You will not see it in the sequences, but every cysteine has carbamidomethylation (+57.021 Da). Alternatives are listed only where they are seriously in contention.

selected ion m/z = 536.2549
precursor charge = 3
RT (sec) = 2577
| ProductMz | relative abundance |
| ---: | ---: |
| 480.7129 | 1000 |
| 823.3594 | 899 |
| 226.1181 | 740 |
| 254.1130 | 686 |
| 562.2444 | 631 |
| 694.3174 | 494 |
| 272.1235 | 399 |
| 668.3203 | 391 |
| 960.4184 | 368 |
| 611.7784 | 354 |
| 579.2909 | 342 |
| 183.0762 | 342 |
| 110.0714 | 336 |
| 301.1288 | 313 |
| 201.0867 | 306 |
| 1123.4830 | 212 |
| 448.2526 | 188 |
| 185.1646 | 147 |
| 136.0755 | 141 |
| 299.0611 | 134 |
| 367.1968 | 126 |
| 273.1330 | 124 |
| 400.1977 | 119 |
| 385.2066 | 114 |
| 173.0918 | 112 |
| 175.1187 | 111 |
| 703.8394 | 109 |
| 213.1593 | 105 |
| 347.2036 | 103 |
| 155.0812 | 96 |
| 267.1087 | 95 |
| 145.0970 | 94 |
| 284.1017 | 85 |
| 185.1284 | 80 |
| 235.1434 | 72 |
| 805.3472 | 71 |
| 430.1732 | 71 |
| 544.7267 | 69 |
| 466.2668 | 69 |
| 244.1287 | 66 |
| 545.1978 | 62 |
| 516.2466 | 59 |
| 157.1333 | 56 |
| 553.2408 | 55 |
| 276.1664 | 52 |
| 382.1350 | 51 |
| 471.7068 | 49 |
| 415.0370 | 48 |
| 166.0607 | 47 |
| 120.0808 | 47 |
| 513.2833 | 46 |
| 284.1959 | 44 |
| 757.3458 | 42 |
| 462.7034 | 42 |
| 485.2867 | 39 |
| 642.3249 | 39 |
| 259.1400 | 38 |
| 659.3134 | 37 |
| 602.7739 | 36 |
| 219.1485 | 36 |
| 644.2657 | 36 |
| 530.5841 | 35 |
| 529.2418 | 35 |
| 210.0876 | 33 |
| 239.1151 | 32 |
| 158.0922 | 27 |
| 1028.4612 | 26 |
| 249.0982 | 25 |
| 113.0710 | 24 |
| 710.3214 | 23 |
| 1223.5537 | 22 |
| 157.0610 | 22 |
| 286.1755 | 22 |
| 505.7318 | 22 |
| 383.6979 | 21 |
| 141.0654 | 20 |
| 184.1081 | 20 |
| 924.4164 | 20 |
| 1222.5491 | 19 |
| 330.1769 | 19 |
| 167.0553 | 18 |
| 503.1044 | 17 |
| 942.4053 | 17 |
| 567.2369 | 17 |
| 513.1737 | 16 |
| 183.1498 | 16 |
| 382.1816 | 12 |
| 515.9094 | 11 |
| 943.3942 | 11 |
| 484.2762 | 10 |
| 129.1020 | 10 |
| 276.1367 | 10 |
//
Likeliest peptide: (ac)-GTALVYHEDMTATR
Estimated confidence: 0.99
Modified residues: acetylation on the N-terminus
Formula: C68H107N19O24S
Precursor error: -1.8 ppm
Cleavages seen: 12 of 13
From protein: Polyamine deacetylase HDAC10 (HDAC10, Q969S8)
Residues: 2-15
Measured neutral mass: 1605.743 Da
Order not fixed by the main ion series: G1-T2
Peaks accounted for:
y1 175.12
y2 276.17
y3 347.20
y4 448.25
y5 579.29
y6 694.32
y7 823.36
y8 960.42
y8^2 480.71
y9 1123.48
y9^2 562.24
y10 1222.55
y10^2 611.78
y11^2 668.32
y12^2 703.84
b2 201.09
b3 272.12
b4 385.21
b5 484.28
b9 1028.46
y1-NH3 158.09
y2-NH3 259.14
y3-NH3 330.18
y7-H2O 805.35
y8-H2O 942.41
y8-NH3 943.39
y8-H2O^2 471.71
y9-H2O^2 553.24
y10-H2O^2 602.77
y11-H2O^2 659.31
b2-H2O 183.08
b3-H2O 254.11
b4-H2O 367.20
b5-H2O 466.27
b7-H2O^2 383.70
b9-H2O^2 505.73
a2 173.09
a3 244.13
p-NH3^3 530.58
int AL-CO 157.13
int AL 185.13
int LV-CO 185.16
int LV 213.16
int HE-CO 239.12
int HE-H2O 249.10
int HE 267.11
int YH-CO 273.13
int ALV 284.20
int TAL 286.18
int YH 301.13
int HED 382.14
int VYH 400.20
int YHE 430.17
int HEDM 513.17
int LVYH 513.28
int VYHE 529.24
int YHED 545.20
H immonium 110.07
Y immonium 136.08
y10 M+1 1223.55

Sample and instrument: Derived from Homo sapiens. The proteins had been digested by trypsin. Fragmentation mode: HCD.